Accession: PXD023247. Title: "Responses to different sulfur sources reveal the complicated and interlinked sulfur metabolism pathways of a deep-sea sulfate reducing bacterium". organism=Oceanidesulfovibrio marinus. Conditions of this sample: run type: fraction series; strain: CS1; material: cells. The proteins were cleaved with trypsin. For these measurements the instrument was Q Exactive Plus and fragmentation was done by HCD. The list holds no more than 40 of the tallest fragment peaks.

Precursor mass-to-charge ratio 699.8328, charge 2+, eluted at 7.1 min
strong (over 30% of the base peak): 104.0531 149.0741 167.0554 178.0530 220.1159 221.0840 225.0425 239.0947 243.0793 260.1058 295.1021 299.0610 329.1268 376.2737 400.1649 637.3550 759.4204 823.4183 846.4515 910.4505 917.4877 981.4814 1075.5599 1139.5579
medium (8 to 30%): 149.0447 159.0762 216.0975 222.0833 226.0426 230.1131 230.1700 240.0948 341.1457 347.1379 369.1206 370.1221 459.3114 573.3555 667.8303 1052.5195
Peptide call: MQSAASGENM(+15.99)K(+229.16) (confidence 0.99)
Modified residues: oxidation on M10 and a TMT 6/10/11-plex tag on K11 | Precursor error: +2.0 ppm | Intensity explained: 56% | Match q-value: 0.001 | Species: Oceanidesulfovibrio marinus | Neutral mass: 1397.651 Da
Ion assignments: 104.0531 Imm-M | 216.0975 internal ASG | 230.1131 internal SAA | 230.1700 intact tag | 243.0793 b2-NH3 | 260.1058 b2 | 329.1268 b3-H2O | 347.1379 b3 | 376.2737 y1 | 400.1649 b4-H2O | 459.3114 y2-CH4SO | 573.3555 y3-CH4SO | 637.3550 y3 | 667.8303 prec-CH4SO 2+ | 759.4204 y5-CH4SO | 823.4183 y5 | 846.4515 y6-CH4SO | 910.4505 y6 | 917.4877 y7-CH4SO | 981.4814 y7 | 1052.5195 y8 | 1075.5599 y9-CH4SO | 1139.5579 y9